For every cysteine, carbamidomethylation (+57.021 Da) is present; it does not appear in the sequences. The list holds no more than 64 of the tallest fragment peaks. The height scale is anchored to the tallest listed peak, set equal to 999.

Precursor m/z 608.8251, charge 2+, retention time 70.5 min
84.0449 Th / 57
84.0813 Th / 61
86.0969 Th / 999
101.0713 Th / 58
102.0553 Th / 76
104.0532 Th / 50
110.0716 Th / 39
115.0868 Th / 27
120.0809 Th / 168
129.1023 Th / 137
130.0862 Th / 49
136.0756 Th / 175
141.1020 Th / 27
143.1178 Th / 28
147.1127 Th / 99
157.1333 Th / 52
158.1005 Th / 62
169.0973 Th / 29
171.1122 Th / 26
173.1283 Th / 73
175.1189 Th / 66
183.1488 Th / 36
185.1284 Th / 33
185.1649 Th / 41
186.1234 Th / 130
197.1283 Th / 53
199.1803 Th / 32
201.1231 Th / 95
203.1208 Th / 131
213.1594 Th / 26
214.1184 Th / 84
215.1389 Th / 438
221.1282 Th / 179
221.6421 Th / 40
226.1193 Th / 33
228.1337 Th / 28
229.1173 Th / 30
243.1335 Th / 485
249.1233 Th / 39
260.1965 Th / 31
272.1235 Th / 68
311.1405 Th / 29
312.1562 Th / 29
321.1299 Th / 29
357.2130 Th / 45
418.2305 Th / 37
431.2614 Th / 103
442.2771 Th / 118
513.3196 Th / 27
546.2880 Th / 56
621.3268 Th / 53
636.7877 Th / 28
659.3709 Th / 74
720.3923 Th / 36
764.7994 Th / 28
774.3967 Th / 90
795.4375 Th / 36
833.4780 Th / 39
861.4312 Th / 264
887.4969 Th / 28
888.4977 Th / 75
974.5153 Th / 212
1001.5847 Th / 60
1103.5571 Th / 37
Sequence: LEISDLDGNLK
Confidence: 0.99
Mods: none
Formula: C52H89N13O20
Monoisotopic mass: 1215.6347 Da
Mass error: +0.8 ppm
Taxon: Giardia intestinalis
Precursor neutral mass: 1215.636 Da
Fragment annotation:
147.1127,y1+
260.1965,y2+
431.2614,y4+
546.2880,y5+
659.3709,y6+
774.3967,y7+
861.4312,y8+
974.5153,y9+
1103.5571,y10+
243.1335,b2+
129.1023,y1-H2O+
130.0862,y1-NH3+
357.2130,y3-NH3+
215.1389,a2+
173.1283,internal IS-CO
201.1231,internal IS
228.1337,internal NL
229.1173,internal DL
84.0449,E-H2O immonium
84.0813,K-NH3 immonium
86.0969,L/I immonium
102.0553,E immonium

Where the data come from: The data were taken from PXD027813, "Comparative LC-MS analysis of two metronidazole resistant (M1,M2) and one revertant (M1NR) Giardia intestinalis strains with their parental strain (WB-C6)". Species of origin: Giardia lamblia ATCC 50803. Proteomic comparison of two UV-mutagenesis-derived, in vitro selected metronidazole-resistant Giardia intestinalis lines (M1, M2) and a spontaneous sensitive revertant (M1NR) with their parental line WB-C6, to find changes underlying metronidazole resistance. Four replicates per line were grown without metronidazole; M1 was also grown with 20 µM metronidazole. Recorded for this sample: material: trophozoite cells; medium: TYI-S-33; strain: WB-C6; genotype: parental, metronidazole sensitive. The sample was digested using trypsin. The measurements used Q Exactive Plus as the mass spectrometer and HCD for fragmentation.